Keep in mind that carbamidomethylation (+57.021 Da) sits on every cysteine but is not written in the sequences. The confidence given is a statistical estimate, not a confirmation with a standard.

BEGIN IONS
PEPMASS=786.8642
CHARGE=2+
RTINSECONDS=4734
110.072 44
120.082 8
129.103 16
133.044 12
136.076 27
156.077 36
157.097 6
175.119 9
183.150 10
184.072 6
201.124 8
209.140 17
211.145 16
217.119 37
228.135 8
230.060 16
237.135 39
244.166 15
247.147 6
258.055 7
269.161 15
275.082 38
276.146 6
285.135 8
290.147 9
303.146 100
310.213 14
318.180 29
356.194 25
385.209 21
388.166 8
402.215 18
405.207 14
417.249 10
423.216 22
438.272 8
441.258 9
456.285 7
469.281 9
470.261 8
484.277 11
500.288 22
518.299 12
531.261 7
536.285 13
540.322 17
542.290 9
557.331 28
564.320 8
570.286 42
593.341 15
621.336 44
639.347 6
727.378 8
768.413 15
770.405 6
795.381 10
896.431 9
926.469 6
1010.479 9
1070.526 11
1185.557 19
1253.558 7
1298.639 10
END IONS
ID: CNLDGSAQYFVGNK
Probability: 0.99
Modified residues: only the fixed ones
Molecular formula: C67H101N19O23S
Theoretical neutral mass: 1571.7038 Da
Mass error: +6.4 ppm
Explained intensity: 20%
Backbone bonds with an ion: 8 of 13
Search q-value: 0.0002
Residues the ladder does not order: C1-N2, G5-S6, A7-Q8, G12-K14
Labelled peaks: y(3) (318.180), y(4) (417.249), y(5) (564.320), y(6) (727.378), y(8) (926.469), y(10) (1070.526), y(11) (1185.557), y(12) (1298.639), b(2) (275.082), b(3) (388.166), y(1)-H2O (129.103), b(2)-NH3 (258.055), a(1) (133.044), immonium F (120.082), immonium Y (136.076)

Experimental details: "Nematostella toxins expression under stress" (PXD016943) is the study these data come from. Species of origin: Nematostella vectensis. Conditions of this sample: material: whole polyps (3 females pooled); strain: North Carolina population; treatment: control (20 °C, normal conditions). Protein digestion was performed with trypsin. Setup: Q Exactive, HCD.